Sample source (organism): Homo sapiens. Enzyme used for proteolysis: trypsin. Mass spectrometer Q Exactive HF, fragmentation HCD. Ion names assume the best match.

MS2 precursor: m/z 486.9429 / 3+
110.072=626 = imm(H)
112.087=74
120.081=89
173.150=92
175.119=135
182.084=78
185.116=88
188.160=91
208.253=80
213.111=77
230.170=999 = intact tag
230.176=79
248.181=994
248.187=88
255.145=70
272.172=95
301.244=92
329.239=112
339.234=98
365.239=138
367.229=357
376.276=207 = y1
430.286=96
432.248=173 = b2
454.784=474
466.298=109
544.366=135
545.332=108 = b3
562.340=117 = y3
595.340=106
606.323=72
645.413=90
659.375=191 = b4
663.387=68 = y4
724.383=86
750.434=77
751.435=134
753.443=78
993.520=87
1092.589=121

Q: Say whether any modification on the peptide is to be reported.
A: Yep: a TMT 6/10/11-plex tag on the N-terminus and a TMT 6/10/11-plex tag on K9.

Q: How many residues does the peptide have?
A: 9 residues.

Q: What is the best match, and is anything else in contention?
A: [+229.1629]-MAINHTGEK[+229.1629]
Confidence: near certain

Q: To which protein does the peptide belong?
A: Serine-protein kinase ATM (ATM, Q13315), residues 1657 to 1665.

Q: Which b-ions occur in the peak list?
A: b2, b3 and b4.

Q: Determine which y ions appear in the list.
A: y1, y3 and y4.

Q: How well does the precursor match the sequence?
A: The calculated m/z is 486.9428, so the error is +0.2 ppm.